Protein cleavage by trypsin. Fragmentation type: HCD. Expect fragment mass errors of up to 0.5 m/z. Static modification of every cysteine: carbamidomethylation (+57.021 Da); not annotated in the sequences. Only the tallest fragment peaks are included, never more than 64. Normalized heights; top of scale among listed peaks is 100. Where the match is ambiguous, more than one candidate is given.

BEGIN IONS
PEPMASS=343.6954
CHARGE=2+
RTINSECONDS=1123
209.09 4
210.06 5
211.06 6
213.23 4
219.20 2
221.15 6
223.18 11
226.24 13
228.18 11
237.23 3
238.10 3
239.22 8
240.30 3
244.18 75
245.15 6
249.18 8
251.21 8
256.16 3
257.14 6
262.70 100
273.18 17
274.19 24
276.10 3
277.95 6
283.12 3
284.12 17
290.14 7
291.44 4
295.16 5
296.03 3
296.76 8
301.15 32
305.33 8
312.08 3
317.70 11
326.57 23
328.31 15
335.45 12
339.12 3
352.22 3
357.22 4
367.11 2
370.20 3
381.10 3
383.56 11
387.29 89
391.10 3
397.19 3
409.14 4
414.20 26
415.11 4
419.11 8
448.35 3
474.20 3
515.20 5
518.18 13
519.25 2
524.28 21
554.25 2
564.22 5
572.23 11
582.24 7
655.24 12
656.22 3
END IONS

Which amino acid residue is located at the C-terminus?
Lysine [K].

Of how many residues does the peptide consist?
Residue count: 7.

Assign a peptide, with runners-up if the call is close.
* NGTGLPK - very strong

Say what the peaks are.
y_2-H2O 226.24
y_2 244.18
b_3-NH3 256.16
b_3 273.18
b_4-H2O 312.08
y_3 357.22
y_4 414.20
y_4 13C 415.11
y_5 515.20
y_6 572.23

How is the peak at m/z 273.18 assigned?
m/z 273.18 is due to b_3, that is, the first 3 residues (NGT), charge 1+.

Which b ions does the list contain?
b3.

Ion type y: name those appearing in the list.
y2, y3, y4, y5 and y6.

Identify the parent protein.
Threonine synthase (thrC, P04990), residues 204 to 210.